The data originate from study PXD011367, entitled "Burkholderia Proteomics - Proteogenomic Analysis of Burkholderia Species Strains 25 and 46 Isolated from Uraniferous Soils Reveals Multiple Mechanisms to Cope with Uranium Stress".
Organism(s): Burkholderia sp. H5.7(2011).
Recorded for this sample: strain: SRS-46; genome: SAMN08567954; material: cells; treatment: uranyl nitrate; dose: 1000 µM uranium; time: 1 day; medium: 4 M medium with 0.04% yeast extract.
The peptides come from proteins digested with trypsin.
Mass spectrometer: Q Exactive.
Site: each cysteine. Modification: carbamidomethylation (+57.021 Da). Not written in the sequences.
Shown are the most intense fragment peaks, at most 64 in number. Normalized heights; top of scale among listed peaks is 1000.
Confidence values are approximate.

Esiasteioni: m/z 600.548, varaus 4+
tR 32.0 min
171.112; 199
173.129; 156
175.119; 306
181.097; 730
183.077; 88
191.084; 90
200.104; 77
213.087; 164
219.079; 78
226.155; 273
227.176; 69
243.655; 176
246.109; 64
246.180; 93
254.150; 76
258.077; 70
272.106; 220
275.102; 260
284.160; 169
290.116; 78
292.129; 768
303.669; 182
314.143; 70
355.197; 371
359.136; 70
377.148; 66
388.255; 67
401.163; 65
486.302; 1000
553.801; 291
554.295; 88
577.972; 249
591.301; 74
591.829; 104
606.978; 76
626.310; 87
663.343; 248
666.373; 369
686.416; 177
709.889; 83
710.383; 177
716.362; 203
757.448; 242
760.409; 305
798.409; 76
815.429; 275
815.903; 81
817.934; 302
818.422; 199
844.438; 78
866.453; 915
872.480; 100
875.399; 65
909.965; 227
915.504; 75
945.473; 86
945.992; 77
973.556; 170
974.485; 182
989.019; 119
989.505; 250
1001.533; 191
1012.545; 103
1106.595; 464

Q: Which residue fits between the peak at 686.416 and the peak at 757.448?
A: Here the gap is 71.032, a match for alanine (A) with its residue mass of 71.037.

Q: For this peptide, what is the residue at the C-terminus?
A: R, that is, arginine.

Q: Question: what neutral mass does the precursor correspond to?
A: Using (m/z − 1.00728) × 4, the mass is 2398.163 Da.

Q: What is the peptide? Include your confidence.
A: YQMSASPDTSPKPHDASIPITR
How sure: 99%

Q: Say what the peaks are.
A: 175.119: y1, 486.302: y4, 243.655: y4 2+, 686.416: y6, 757.448: y7, 872.480: y8, 1106.595: y10, 553.801: y10 2+, 666.373: y12 2+, 709.889: y13 2+, 760.409: y14 2+, 817.934: y15 2+, 866.453: y16 2+, 577.972: y16 3+, 909.965: y17 2+, 606.978: y17 3+, 292.129: b2, 275.102: b2-NH3, 191.084: internal MS-CO, 213.087: internal PD, 219.079: internal MS, 226.155: internal PK, 246.109: internal SAS, 272.106: internal MSA-H2O, 290.116: internal MSA, 377.148: internal MSAS, 401.163: internal SPDT, 626.310: internal PDTSPK

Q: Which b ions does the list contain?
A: b2.